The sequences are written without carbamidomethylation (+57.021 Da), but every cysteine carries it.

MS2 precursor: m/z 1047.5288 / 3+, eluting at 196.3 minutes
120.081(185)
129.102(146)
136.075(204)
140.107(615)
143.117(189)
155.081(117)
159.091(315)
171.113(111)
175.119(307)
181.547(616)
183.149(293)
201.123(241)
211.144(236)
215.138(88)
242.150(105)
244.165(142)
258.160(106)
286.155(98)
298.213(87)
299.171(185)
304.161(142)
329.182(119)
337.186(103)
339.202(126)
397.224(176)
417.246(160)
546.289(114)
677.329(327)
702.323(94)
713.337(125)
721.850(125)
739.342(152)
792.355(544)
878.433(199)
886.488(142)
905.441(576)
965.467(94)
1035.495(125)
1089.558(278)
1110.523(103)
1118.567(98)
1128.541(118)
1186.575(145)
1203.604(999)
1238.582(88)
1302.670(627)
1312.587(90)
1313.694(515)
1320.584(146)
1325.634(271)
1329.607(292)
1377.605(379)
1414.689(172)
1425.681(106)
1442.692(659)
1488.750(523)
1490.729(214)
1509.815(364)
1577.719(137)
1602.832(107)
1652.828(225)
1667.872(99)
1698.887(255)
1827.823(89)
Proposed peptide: AVDDLNLHSYSNLPIWVNK[+56.0262]LDMEIER (0.90)
Mods: propionylation on K19
Elemental formula: C140H218N36O44S
Calculated mass: 3139.5648 Da
Share of listed intensity explained: 62%
Backbone bonds with an ion: 17 of 25
Source protein: Cytoplasmic dynein 1 heavy chain 1 (DYNC1H1, Q14204)
Organism: Homo sapiens
Order not shown by the fragments: A1-V2, D3-H8, S11-N12, P14-I15
Ion assignments:
120.081(185) ?
129.102(146) ?
136.075(204) Y immonium
140.107(615) ?
143.117(189) a2+
155.081(117) ?
159.091(315) W immonium
171.113(111) b2+
175.119(307) y1+
181.547(616) ?
183.149(293) LP-CO internal
201.123(241) ?
211.144(236) LP internal
215.138(88) ?
242.150(105) ?
244.165(142) ?
258.160(106) WV-CO internal
286.155(98) WV internal
298.213(87) K[+56.0262]L internal
299.171(185) NK[+56.0262] internal
304.161(142) y2+
329.182(119) ?
337.186(103) ?
339.202(126) ?
397.224(176) PIW internal
417.246(160) y3+
546.289(114) y4+
677.329(327) y5+
702.323(94) ?
713.337(125) b13-NH3++
721.850(125) b13++
739.342(152) ?
792.355(544) y6+
878.433(199) b8+
886.488(142) ?
905.441(576) y7+
965.467(94) b9+
1035.495(125) ?
1089.558(278) y8+
1110.523(103) b10-H2O+
1118.567(98) b19++
1128.541(118) b10+
1186.575(145) y9-NH3+
1203.604(999) y9+
1238.582(88) ?
1302.670(627) y10+
1312.587(90) b12-NH3+
1313.694(515) ?
1320.584(146) ?
1325.634(271) ?
1329.607(292) b12+
1377.605(379) ?
1414.689(172) a13+
1425.681(106) ?
1442.692(659) b13+
1488.750(523) y11+
1490.729(214) ?
1509.815(364) ?
1577.719(137) ?
1602.832(107) ?
1652.828(225) b15+
1667.872(99) ?
1698.887(255) y13+
1827.823(89) ?

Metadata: The study's record names Escherichia coli and Homo sapiens. Digestion of the proteins employed trypsin. Acquisition details: instrument Orbitrap Eclipse, fragmentation HCD.